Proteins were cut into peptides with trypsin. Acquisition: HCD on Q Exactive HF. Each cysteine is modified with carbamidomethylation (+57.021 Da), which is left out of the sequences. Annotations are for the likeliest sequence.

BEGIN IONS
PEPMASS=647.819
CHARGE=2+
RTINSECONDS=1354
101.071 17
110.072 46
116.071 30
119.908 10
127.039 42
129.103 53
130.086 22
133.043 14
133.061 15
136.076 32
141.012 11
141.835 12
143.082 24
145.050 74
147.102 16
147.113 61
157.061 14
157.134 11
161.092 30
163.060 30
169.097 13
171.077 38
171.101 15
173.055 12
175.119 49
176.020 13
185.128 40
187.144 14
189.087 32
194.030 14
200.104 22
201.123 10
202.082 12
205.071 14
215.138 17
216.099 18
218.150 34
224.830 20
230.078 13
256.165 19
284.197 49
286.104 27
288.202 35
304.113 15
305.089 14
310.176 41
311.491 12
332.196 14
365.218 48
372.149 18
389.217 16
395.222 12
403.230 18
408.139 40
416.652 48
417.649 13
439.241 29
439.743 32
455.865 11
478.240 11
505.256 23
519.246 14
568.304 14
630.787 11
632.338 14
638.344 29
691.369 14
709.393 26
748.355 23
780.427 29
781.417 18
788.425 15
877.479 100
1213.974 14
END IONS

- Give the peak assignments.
  y(1)	147.113
y(2)	310.176
y(5)	638.344
y(6)	709.393
y(7)	780.427
y(8)	877.479
y(8)++	439.241
b(2)	189.087
b(3)	304.113
y(1)-H2O	129.103
y(1)-NH3	130.086
y(6)-H2O	691.369
b(2)-H2O	171.077
b(3)-H2O	286.104
a(2)	161.092
imm(Q)	101.071
imm(Y)	136.076
y(8)++ isotope	439.743

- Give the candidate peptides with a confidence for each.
  STDNPAASQIYK
Assignment confidence: 99%
Alternatives: n/a

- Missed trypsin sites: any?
  No site was missed.

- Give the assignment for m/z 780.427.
  Peak m/z 780.427 -> y(7): the last 7 residues (AASQIYK), charge 1+.